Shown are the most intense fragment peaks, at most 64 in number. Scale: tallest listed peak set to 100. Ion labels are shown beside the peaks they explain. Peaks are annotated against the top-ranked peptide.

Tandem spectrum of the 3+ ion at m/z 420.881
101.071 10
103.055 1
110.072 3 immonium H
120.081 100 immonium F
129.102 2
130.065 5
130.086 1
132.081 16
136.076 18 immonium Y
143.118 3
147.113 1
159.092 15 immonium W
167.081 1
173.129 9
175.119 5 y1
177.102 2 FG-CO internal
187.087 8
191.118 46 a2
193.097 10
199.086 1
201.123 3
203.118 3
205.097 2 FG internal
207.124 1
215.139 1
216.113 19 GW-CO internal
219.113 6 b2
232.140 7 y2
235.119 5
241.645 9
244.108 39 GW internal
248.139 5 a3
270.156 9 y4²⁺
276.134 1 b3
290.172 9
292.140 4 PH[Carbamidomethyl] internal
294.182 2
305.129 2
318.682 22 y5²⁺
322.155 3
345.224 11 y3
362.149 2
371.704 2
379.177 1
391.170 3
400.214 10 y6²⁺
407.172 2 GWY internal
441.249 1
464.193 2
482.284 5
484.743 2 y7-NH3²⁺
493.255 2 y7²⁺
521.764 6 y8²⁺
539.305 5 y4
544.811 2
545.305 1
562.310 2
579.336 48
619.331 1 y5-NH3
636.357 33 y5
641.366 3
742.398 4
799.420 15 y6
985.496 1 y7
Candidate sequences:
1) AFGWYPH[Carbamidomethyl]LGR	favoured

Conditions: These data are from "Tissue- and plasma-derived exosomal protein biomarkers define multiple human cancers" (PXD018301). Species listed for the study: Homo sapiens and Mus musculus. Sample details: strain: 4T1 (breast cancer cell line); material: exosomes from cell culture supernatant; extract: sequential ultracentrifugation, tryptic digest. For digestion, trypsin was used. The fragmentation method was HCD.